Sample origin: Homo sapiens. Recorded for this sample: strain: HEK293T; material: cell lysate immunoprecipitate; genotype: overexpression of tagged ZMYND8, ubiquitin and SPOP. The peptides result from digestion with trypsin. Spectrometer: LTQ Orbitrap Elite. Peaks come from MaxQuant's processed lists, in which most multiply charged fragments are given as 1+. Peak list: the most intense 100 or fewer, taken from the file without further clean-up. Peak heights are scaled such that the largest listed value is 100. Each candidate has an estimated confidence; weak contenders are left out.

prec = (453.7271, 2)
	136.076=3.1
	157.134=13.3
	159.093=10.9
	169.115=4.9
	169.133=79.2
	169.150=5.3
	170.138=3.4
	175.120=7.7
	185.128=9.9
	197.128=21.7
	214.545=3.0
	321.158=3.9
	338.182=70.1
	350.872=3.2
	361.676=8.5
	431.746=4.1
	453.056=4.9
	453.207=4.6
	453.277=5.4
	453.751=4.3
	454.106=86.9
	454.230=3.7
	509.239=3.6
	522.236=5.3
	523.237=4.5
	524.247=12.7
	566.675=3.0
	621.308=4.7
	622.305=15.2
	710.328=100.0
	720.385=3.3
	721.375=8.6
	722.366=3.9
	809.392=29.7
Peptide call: PVWADYR 99%
PTMs: none | Calculated monoisotopic mass: 905.4396 Da | Mass error: +0.1 ppm | Matched intensity: 62% | Backbone bonds with an ion: 5 of 6 | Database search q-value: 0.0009 | Species: Homo sapiens | Stretches of unproven order: A4-D5
Fragment assignments: 136.076 imm Y | 159.093 imm W | 169.133 a2 | 170.138 a2 13C | 175.120 y1 | 197.128 b2 | 321.158 y2-17 | 338.182 y2 | 524.247 y4 | 710.328 y5 | 809.392 y6